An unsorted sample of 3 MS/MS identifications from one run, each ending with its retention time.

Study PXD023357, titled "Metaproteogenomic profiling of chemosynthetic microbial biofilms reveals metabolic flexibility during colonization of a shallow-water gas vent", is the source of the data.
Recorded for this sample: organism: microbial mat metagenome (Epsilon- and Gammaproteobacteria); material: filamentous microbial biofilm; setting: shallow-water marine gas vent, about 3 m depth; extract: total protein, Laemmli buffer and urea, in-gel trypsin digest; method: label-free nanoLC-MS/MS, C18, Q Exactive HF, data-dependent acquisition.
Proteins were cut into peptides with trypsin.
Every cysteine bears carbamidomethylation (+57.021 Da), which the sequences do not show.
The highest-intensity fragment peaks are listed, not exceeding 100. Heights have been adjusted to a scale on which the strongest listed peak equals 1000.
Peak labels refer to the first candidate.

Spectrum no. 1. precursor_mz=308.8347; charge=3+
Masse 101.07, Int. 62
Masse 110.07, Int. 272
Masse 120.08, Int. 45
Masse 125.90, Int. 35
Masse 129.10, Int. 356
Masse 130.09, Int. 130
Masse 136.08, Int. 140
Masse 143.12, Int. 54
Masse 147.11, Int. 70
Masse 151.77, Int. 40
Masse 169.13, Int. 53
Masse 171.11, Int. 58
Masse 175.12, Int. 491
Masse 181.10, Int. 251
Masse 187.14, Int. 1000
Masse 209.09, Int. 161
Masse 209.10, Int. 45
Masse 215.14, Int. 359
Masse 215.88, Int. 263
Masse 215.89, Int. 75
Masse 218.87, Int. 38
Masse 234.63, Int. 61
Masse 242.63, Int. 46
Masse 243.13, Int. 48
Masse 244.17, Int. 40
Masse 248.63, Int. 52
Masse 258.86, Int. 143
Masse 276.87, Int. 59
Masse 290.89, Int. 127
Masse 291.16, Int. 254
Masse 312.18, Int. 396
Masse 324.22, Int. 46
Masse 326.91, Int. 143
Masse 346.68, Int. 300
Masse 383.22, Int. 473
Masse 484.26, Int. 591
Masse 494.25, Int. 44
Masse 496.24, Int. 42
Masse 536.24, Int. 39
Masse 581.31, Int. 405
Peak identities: y1 = 175.12, y2 = 312.18, y3 = 383.22, y4 = 484.26, y4^2 = 242.63, y5 = 581.31, y5^2 = 291.16, b2 = 215.14, y6-18^2 = 346.68, a2 = 187.14, internal AH = 209.10, internal LE = 243.13, imm H = 110.07
Assignment: TLEPTAHR
Posterior probability: 99%
RT: 32.9 min

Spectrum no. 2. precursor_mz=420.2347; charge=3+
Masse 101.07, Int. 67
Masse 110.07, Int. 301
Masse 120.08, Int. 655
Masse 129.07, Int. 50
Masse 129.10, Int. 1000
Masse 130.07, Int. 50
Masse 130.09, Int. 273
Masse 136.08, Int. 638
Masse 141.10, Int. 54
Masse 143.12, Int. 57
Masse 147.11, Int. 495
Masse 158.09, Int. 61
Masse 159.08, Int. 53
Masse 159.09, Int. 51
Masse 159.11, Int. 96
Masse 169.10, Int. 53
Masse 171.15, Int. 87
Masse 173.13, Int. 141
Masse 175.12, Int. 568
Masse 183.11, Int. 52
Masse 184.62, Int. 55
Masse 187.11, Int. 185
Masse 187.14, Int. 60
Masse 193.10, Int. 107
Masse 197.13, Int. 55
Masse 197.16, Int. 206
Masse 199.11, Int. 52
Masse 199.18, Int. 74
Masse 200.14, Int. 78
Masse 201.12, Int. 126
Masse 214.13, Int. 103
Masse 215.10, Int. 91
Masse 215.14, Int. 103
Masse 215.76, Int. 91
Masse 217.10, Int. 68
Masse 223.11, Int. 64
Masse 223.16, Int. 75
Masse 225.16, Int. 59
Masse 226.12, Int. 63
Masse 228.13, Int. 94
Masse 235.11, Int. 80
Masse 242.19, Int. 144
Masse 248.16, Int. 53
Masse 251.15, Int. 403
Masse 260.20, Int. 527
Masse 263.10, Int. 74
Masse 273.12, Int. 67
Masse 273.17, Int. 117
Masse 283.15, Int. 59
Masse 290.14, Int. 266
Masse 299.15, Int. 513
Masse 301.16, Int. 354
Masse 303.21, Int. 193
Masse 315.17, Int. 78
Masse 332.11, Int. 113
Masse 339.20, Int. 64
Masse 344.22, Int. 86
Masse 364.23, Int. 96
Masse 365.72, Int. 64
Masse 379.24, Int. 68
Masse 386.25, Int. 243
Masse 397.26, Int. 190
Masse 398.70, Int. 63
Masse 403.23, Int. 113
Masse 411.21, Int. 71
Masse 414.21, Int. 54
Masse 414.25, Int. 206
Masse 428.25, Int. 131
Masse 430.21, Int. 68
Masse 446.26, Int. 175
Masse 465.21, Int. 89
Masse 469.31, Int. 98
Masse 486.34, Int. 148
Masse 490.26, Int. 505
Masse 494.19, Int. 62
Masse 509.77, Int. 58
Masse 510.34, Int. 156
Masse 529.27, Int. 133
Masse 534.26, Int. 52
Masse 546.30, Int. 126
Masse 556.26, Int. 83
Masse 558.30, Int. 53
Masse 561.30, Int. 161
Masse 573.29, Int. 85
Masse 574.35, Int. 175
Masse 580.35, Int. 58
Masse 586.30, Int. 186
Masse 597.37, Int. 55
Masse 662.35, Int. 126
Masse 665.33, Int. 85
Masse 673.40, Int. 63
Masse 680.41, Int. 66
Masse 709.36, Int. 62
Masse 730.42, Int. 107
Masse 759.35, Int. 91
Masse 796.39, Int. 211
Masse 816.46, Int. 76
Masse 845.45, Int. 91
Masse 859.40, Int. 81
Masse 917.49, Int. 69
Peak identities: y1 = 147.11, y2 = 260.20, y3 = 397.26, y4 = 510.34, y5 = 673.40, y6 = 730.42, y6^2 = 365.72, y7 = 845.45, b2 = 214.13, b3 = 301.16, b4 = 414.25, b5 = 529.27, b6 = 586.30, y1-18 = 129.10, y1-17 = 130.09, y2-18 = 242.19, y3-18 = 379.24, b3-18 = 283.15, a3 = 273.17, a4 = 386.25, a6 = 558.30, internal LHL = 364.23, internal YLH = 414.21, imm H = 110.07, imm Y = 136.08
Assignment: RGSIN(+0.98)GYLHLK
Posterior probability: 99%
RT: 67.4 min

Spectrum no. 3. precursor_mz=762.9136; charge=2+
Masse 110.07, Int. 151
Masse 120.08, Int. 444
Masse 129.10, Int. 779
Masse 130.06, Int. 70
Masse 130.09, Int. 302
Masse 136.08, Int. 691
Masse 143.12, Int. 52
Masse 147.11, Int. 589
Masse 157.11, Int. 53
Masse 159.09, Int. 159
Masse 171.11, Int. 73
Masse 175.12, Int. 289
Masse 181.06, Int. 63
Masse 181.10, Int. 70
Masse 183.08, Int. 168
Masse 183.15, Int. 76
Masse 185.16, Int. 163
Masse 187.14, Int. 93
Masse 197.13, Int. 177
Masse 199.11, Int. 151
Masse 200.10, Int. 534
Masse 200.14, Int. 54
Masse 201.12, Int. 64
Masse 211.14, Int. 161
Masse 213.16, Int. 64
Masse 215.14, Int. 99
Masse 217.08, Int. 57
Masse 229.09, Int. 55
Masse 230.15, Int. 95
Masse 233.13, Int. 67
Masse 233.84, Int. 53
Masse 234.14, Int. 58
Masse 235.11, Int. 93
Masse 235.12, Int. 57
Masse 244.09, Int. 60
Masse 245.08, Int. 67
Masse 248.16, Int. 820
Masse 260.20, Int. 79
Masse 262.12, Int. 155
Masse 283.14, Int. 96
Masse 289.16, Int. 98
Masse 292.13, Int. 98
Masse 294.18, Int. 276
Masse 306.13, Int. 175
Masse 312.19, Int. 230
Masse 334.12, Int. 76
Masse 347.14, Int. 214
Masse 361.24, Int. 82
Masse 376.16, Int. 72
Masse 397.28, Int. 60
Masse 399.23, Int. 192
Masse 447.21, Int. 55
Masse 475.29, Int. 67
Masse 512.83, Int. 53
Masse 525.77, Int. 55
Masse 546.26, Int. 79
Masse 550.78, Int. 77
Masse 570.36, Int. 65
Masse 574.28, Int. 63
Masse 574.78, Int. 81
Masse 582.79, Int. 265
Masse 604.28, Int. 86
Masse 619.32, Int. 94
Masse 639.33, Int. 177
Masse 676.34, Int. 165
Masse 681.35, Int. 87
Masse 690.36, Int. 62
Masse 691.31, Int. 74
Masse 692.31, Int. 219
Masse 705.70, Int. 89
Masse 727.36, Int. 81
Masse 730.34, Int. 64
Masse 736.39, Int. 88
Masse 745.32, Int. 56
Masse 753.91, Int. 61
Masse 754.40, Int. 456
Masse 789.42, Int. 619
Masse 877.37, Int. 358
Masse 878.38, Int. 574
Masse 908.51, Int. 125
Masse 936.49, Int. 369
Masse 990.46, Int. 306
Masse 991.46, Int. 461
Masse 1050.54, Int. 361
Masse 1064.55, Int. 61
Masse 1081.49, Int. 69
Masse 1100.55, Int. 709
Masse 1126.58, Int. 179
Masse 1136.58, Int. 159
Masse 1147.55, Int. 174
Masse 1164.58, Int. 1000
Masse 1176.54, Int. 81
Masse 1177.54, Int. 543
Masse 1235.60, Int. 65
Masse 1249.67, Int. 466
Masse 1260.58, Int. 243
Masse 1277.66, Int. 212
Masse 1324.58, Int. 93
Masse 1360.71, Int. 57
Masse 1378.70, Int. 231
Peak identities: y1 = 147.11, y2 = 248.16, y3 = 361.24, y4 = 475.29, y6 = 736.39, y10 = 1126.58, b3 = 399.23, b5 = 619.32, b6 = 676.34, b7 = 789.42, b8 = 936.49, b9 = 1050.54, b9^2 = 525.77, b10 = 1164.58, b10^2 = 582.79, b11 = 1277.66, b11^2 = 639.33, b12 = 1378.70, y1-18 = 129.10, y1-17 = 130.09, y2-18 = 230.15, b10-17 = 1147.55, b10-17^2 = 574.28, b12-18 = 1360.71, b12-17^2 = 681.35, a10 = 1136.58, a11 = 1249.67, precursor-18^2 = 753.91, precursor-17^2 = 754.40, internal GL-28 = 143.12, internal GL = 171.11, internal IT-28 = 187.14, internal IT-18 = 197.13, internal IT = 215.14, internal NN = 229.09, internal FN = 262.12, internal FNN = 376.16, imm F = 120.08, imm Y = 136.08, b10-17^2 isotope = 574.78
Assignment: RIEGYGLFNNITK
Posterior probability: 99%
RT: 115.3 min